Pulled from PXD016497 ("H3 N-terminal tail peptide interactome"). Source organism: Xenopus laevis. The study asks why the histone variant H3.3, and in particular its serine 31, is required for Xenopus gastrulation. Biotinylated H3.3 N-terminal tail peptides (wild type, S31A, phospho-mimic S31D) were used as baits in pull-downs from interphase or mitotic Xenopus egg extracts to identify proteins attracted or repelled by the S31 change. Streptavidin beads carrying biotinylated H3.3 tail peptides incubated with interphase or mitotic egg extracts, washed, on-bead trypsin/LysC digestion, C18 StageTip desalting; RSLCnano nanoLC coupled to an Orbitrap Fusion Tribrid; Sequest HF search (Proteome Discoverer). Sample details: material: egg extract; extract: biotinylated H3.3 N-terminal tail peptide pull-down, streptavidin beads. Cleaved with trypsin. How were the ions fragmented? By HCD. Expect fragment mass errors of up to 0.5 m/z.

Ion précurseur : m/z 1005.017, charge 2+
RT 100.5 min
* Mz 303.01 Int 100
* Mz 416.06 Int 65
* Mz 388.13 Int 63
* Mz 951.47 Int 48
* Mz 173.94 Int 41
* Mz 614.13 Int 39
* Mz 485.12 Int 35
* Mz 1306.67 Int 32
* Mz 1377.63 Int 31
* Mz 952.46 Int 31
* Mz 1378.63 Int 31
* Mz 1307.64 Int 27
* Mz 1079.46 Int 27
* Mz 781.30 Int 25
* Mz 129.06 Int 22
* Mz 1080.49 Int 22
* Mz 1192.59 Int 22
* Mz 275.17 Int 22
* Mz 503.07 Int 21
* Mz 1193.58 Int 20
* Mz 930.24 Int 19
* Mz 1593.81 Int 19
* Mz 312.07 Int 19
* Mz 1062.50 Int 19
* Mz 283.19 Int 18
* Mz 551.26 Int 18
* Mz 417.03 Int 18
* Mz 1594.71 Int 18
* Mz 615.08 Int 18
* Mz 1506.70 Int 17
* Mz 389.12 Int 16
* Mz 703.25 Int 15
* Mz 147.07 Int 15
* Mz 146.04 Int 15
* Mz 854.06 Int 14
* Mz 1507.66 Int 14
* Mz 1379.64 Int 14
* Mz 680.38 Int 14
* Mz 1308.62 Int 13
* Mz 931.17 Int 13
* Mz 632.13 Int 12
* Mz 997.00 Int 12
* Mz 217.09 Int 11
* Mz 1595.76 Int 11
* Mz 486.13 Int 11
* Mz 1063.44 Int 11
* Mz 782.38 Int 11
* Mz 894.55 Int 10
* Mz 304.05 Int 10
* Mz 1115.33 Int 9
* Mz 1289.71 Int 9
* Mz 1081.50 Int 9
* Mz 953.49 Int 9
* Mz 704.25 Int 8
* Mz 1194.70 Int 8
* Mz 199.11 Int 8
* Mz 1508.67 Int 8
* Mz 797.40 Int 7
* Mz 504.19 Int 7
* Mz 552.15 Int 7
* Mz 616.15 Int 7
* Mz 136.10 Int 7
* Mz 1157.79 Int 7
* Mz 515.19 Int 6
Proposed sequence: [Acetyl]-MELSEANLQGLTEYLKK [secure]
Modified residues: acetylation on the N-terminus | Molecular formula: C88H145N21O30S | Theoretical neutral mass: 2008.0187 Da | Intensity explained: 86% | Backbone bonds with an ion: 15 of 16 | From protein: Exportin-2 (cse1l.S, A0A1L8ELC5) | Precursor neutral mass: 2008.019 Da | Order not shown by the fragments: T12-E13
Fragment assignments: y1 at 147.07, y2 at 275.17, y3 at 388.13, y4 at 551.26, y6 at 781.30, y7 at 894.55, y8 at 951.47, y9 at 1079.46, y10 at 1192.59, y11 at 1306.67, y12 at 1377.63, y13 at 1506.70, y14 at 1593.81, y14^2+ at 797.40, y15^2+ at 854.06, b1 at 173.94, b2 at 303.01, b3 at 416.06, b4 at 503.07, b5 at 632.13, b6 at 703.25, b8 at 930.24, b10 at 1115.33, y1-H2O at 129.06, y9-NH3 at 1062.50, b4-H2O at 485.12, b5-H2O at 614.13, a1 at 146.04, y5 or y12-H2O^2+ at 680.38, Y immonium at 136.10, y3 isotope at 389.12, b3 isotope at 417.03, b4-H2O isotope at 486.13, b4 isotope at 504.19, y4 isotope at 552.15, b5-H2O isotope at 615.08, b6 isotope at 704.25, y6 isotope at 782.38, b8 isotope at 931.17, y8 isotope at 952.46, y9-NH3 isotope at 1063.44, y9 isotope at 1080.49, y10 isotope at 1193.58, y11 isotope at 1307.64, y12 isotope at 1378.63, y13 isotope at 1507.66, y14 isotope at 1594.71